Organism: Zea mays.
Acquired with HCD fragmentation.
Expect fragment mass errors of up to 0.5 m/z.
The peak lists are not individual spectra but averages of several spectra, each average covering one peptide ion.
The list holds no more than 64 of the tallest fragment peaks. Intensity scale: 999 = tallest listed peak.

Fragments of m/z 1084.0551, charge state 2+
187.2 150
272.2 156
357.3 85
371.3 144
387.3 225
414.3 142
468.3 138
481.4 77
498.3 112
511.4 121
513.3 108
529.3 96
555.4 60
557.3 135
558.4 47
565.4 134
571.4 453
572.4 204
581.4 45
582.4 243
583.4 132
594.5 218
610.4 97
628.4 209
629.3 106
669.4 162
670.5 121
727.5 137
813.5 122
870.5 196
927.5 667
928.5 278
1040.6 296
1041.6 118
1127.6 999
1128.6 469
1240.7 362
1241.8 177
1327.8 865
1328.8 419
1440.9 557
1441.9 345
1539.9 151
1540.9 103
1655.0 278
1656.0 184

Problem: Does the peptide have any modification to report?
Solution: The answer is no.

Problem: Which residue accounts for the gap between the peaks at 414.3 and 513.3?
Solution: The separation is 99.0, consistent with valine (V) at residue mass 99.1.

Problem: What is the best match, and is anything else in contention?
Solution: AVADGVDVLSISLGGGSSPYFR
ID confidence: 99%
Next best: n/a

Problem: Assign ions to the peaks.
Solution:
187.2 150 unknown
272.2 156 unknown
357.3 85 b4
371.3 144 unknown
387.3 225 unknown
414.3 142 b5
468.3 138 y3-17
481.4 77 unknown
498.3 112 unknown
511.4 121 unknown
513.3 108 b6
529.3 96 unknown
555.4 60 y11-18^2
557.3 135 unknown
558.4 47 unknown
565.4 134 y4-17
571.4 453 unknown
572.4 204 unknown
581.4 45 unknown
582.4 243 y4
583.4 132 unknown
594.5 218 unknown
610.4 97 b7-18
628.4 209 b7
629.3 106 b7+i
669.4 162 y5
670.5 121 unknown
727.5 137 b8
813.5 122 y7
870.5 196 y8
927.5 667 y9 or b10
928.5 278 unknown
1040.6 296 y10 or b11
1041.6 118 unknown
1127.6 999 y11
1128.6 469 y11+i
1240.7 362 y12
1241.8 177 y12+i
1327.8 865 y13
1328.8 419 y13+i
1440.9 557 y14
1441.9 345 y14+i
1539.9 151 y15
1540.9 103 y15+i
1655.0 278 y16
1656.0 184 y16+i

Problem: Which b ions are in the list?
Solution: b4, b5, b6, b7 and b8.

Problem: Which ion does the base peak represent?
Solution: The m/z 1127.6 peak is y11, meaning the last 11 residues (SLGGGSSPYFR), charge 1+.

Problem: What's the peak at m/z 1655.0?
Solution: m/z 1655.0 corresponds to y16, i.e. the last 16 residues (DVLSISLGGGSSPYFR), charge 1+.